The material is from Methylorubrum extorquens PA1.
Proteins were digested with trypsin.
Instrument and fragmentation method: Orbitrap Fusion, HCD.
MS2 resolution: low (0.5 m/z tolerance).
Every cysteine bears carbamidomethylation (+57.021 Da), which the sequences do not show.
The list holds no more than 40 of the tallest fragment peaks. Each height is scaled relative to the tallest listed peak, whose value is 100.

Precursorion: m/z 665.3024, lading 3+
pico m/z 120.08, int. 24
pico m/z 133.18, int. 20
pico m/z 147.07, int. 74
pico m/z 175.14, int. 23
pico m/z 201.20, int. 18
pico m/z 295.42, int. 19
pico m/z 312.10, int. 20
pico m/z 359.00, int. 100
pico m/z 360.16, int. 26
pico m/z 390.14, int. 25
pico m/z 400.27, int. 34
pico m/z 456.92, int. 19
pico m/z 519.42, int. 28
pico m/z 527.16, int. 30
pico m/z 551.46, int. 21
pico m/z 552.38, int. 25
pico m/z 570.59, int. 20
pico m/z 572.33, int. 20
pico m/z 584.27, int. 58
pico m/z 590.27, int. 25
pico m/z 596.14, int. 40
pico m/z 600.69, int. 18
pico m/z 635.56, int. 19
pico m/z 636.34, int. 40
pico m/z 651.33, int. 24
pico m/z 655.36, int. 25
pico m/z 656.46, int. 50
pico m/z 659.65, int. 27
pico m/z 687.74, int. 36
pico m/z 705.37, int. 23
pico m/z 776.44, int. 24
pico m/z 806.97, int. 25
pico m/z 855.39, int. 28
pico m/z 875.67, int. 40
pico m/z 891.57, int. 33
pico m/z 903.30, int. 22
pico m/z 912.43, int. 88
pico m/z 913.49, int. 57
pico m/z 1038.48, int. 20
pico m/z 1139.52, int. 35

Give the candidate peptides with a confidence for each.
MIHDADTATFDADAESKR
ID confidence: 0.99

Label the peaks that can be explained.
175.14 = y1+ | 390.14 = y3+ | 519.42 = y4+ | 590.27 = y5+ | 705.37 = y6+ | 776.44 = y7+ | 891.57 = y8+ | 1038.48 = y9+ | 1139.52 = y10+ | 570.59 = y10++ | 656.46 = y12++ | 806.97 = y15++ | 875.67 = y16++ | 584.27 = y16+++ | 855.39 = b8+ | 552.38 = b10++ | 572.33 = y5-H2O+ | 600.69 = b11-H2O++ | 636.34 = b12-H2O++ | 655.36 = a6+ | 659.65 = prec-H2O+++ | 120.08 = F immonium

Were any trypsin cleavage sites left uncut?
Yes; the enzyme missed 1, after K17.

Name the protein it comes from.
Uncharacterized protein (BK022_26155, A0A1S1P0F2), residues 1 to 18.